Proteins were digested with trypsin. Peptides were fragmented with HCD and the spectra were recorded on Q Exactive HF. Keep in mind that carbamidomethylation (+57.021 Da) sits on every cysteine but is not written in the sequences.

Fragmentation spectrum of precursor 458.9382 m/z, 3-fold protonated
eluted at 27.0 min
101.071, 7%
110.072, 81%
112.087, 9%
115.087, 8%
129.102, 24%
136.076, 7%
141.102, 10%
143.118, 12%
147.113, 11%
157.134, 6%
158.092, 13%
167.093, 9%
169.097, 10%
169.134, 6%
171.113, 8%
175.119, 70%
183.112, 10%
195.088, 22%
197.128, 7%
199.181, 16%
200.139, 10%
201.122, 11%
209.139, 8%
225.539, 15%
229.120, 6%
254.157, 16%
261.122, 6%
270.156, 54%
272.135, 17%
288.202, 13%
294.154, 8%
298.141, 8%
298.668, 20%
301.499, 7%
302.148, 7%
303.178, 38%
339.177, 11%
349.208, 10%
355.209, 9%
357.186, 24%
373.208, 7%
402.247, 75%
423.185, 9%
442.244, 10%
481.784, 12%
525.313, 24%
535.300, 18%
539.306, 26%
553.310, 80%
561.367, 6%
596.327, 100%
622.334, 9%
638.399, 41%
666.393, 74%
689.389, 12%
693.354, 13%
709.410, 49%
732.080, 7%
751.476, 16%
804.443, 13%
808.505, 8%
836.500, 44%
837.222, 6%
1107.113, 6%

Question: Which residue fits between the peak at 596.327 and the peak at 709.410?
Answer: Gap: 113.083 | Match: leucine or isoleucine (L/I) | Residue mass: 113.084

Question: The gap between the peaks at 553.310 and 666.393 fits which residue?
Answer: The peaks are 113.083 apart, matching leucine or isoleucine (L/I) with residue mass 113.084.

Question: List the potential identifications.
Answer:
#1 EARPVILGHVQR 0.99

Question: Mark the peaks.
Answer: imm Q 101.071 | imm H 110.072 | imm R-17 112.087 | internal LG-28 143.118 | y1-17 158.092 | internal GH-28 167.093 | internal PV-28 169.134 | internal LG 171.113 | y1 175.119 | internal GH 195.088 | internal PV 197.128 | y4^2 270.156 | internal GHV 294.154 | y5^2 298.668 | y2 303.178 | b3-18 339.177 | y6^2 355.209 | b3 357.186 | y3 402.247 | a5 525.313 | b5-18 535.300 | y4 539.306 | b5 553.310 | y5 596.327 | a6 638.399 | b6 666.393 | y6 709.410 | a8 808.505 | b8 836.500

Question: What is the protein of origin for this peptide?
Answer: ATP-dependent 6-phosphofructokinase (pfkA, A0ABY6I228), residues 264 to 275.

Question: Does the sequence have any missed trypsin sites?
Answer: None.

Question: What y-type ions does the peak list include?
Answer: y1, y2, y3, y4, y5 and y6.